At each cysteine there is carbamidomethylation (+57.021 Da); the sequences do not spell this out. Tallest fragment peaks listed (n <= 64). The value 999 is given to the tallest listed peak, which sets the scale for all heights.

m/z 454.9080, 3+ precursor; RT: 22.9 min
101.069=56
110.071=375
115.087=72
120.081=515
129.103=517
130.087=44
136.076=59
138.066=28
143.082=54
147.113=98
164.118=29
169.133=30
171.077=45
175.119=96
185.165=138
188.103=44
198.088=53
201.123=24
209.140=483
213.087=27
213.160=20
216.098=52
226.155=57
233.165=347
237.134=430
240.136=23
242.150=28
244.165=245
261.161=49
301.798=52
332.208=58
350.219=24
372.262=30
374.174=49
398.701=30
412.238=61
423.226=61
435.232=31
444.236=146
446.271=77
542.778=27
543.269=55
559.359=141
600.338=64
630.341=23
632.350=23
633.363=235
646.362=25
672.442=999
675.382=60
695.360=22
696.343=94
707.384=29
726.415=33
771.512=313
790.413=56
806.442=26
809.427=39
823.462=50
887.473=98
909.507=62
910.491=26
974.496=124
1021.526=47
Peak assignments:
| m/z | ion |
|---|---|
| 147.113 | y1+ +K |
| 244.165 | y2+ +P |
| 372.262 | y3+ +K |
| 675.382 | y6+ +GM[Oxidation]V |
| 790.413 | y7+ +D |
| 444.236 | y8++ +P |
| 974.496 | y9+ +S |
| 261.161 | b2+ +FL |
| 129.103 | y1-H2O+ |
| 130.087 | y1-NH3+ |
| 226.155 | y2-H2O+ |
| 726.415 | y7-CH4SO+ |
| 823.462 | y8-CH4SO+ |
| 412.238 | y8-CH4SO++ |
| 435.232 | y8-H2O++ |
| 542.778 | y10-H2O++ |
| 543.269 | y10-NH3++ |
| 233.165 | a2+ |
| 101.069 | Imm-Q |
| 120.081 | Imm-F |
Suggested sequence: FLQSPDGM[Oxidation]VKPK (0.99)
Chemical formula: C61H99N15O18S
Calculated mass: 1361.7013 Da
Mass error: +0.6 ppm
Explained intensity: 35%
Backbone bonds with an ion: 8 of 11
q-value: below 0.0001
From protein: PAS domain-containing protein (SMACR_06136, A0A8S8ZFR1)
Taxon: Sordaria macrospora
Measured neutral mass: 1361.702 Da
Likely also present: HVLILASR (2+), giving y1+ 175.119, b2+ 237.134, b3+ 350.219, y4+ 446.271, y5+ 559.359, y6+ 672.442, y7+ 771.512

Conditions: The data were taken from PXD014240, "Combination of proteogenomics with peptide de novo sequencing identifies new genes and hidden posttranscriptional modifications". The sample was prepared from Sordaria macrospora. The sample: strain: R19027 (wild type); genotype: wild type; genome: PRJNA391581; material: mycelium; time: 7 days; medium: BMM liquid medium; method: trypsin digestion, pH 8. Proteins were cut into peptides with trypsin.